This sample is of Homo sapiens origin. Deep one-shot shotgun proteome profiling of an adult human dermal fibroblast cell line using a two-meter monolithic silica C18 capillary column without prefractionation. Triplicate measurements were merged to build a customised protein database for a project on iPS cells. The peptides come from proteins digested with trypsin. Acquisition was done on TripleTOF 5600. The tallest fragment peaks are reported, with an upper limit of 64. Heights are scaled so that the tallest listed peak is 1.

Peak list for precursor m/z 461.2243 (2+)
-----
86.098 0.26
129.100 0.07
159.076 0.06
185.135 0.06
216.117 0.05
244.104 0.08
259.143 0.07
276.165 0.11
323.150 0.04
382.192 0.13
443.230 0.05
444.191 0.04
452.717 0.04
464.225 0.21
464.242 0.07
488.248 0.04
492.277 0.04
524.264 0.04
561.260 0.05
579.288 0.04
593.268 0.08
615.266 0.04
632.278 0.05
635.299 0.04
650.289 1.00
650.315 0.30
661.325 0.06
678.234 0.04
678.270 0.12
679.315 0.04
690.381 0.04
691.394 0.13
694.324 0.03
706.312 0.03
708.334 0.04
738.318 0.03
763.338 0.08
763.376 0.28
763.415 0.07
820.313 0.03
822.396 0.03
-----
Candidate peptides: {"SAIGEGMTR": "99%"}
Precursor mass error: -4.9 ppm
Backbone bonds with an ion: 5 of 8
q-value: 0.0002
Fragment assignments: 276.165 = y2 | 464.225 = y4 | 593.268 = y5 | 650.289 = y6 | 763.376 = y7 | 382.192 = y7^2 | 159.076 = b2 | 632.278 = y6-18